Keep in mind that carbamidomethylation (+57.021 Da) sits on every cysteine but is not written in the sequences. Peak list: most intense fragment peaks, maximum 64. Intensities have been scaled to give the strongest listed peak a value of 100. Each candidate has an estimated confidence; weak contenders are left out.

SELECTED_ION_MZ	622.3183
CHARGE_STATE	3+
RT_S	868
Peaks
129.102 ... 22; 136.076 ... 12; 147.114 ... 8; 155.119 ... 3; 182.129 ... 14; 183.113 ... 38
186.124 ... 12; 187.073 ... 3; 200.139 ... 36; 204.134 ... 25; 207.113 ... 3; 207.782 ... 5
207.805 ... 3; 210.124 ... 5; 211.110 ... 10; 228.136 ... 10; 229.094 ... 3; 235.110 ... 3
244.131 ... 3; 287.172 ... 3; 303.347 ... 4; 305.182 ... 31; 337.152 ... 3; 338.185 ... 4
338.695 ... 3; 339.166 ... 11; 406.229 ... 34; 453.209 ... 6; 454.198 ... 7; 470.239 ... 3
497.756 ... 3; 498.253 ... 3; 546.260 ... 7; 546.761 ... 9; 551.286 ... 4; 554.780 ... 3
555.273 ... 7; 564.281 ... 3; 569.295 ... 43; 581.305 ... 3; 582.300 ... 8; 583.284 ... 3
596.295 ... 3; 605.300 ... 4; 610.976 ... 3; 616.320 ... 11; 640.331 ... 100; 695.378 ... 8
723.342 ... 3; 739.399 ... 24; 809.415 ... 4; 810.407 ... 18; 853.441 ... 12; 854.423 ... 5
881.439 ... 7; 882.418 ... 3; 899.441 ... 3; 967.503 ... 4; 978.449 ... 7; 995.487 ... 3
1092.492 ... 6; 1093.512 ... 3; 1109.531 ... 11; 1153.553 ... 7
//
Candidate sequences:
1. QVQDKIDANNVAYTTGK [99%]
Modifications: none | Formula: C79H129N23O29 | Share of listed intensity explained: 77% | Backbone bonds with an ion: 10 of 16 | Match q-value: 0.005 | Neutral mass: 1863.933 Da | Peptide ends: one end was not made by the enzyme | Order not fixed by the main ion series: Q1-V2, Q3-I6, D7-N9
Peak annotations: 640.331 (y6), 569.295 (y5), 200.139 (a2), 406.229 (y4), 305.182 (y3), 204.134 (y2), 739.399 (y7), 129.102 (y1-H2O), 810.407 (b7-NH3), 136.076 (immonium Y), 853.441 (y8), 186.124 (y2-H2O), 339.166 (b3-NH3), 1109.531 (b10-NH3), 616.320 (p-H2O+++), 228.136 (b2), 211.110 (b2-NH3), 695.378 (b6-NH3), 147.114 (y1), 555.273 (b10-NH3++), 454.198 (b4-NH3), 881.439 (b8-NH3), 1153.553 (y11), 453.209 (b4-H2O), 210.124 (b2-H2O), 551.286 (y5-H2O), 809.415 (b7-H2O), 338.185 (b3-H2O), 187.073 (DA internal), 581.305 (b5-H2O), 244.131 (DK internal), 995.487 (b9-NH3), 498.253 (b9-H2O++ 13C), 497.756 (b9-H2O++), 287.172 (y3-H2O), 235.110 (AY internal), 229.094 (NN internal), 207.113 (AY-CO internal), 554.780 (b10-H2O++)

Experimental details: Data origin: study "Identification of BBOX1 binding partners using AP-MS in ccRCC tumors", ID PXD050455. Sample organism: Homo sapiens. Conditions of this sample: material: cell-derived xenograft tumor; extract: HA-agarose immunoprecipitate, tryptic digest. Digestion: trypsin. Instrument: Q Exactive HF; fragmentation: HCD.